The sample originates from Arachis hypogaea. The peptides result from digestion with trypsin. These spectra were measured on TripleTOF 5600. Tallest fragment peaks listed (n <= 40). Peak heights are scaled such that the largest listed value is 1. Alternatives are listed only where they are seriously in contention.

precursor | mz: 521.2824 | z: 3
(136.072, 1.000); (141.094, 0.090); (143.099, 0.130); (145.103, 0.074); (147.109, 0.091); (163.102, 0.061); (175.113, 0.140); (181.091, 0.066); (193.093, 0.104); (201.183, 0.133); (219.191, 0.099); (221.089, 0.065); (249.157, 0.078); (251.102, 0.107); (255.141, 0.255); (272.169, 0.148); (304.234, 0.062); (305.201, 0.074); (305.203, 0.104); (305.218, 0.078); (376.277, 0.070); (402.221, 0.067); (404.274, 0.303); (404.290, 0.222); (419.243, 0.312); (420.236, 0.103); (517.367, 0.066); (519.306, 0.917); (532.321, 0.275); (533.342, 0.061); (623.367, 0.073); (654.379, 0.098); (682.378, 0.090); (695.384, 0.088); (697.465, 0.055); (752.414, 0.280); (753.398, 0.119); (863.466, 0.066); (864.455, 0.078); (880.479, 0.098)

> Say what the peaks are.
272.169  y2+
419.243  y3+
532.321  y4+
695.384  y5+
752.414  y6+
880.479  y7+
404.274  b1+
519.306  b2+
682.378  b3+
255.141  y2-NH3+
402.221  y3-NH3+
654.379  a3+

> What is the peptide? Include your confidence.
  [+304.2054]-VDYQGYIFPR (confidence 99%)